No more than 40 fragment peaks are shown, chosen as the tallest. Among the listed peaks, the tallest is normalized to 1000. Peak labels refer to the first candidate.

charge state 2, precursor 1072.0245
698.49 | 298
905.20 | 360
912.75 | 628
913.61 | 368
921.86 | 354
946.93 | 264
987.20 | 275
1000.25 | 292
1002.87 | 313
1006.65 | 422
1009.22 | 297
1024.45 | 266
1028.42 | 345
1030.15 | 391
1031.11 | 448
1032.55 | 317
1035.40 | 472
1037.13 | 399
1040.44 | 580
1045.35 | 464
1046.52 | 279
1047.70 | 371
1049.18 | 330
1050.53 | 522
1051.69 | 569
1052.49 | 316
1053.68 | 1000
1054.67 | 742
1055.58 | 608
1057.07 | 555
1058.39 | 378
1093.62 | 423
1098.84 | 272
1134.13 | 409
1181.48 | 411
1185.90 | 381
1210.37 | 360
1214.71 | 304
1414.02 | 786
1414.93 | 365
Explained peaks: 698.49 y6, 912.75 y8, 913.61 y8 isotope, 1098.84 y10, 1185.90 y11, 1414.02 y13, 1414.93 y13 isotope
Peptide matches:
#1 GM(+15.99)LQNGIDLSSVDVSYVSSR (0.90)
Modified residues: oxidation on M2 | Elemental formula: C89H147N25O34S | Theoretical neutral mass: 2142.0263 Da | Mass error: +3.8 ppm | Protein match: ER membrane protein complex subunit 3 (SELMODRAFT_179181, D8SEY5) | Taxon: Selaginella moellendorffii | Observed mass: 2142.034 Da | Residues the ladder does not order: G1-I7, D8-L9, S11-V12, D13-V14, S15-R20

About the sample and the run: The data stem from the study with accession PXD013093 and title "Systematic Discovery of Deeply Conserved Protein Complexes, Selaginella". This one is from Selaginella moellendorffii. The proteins had been digested by trypsin. Note that the instrument was Orbitrap Fusion Lumos. MS2 resolution: low (0.5 m/z tolerance).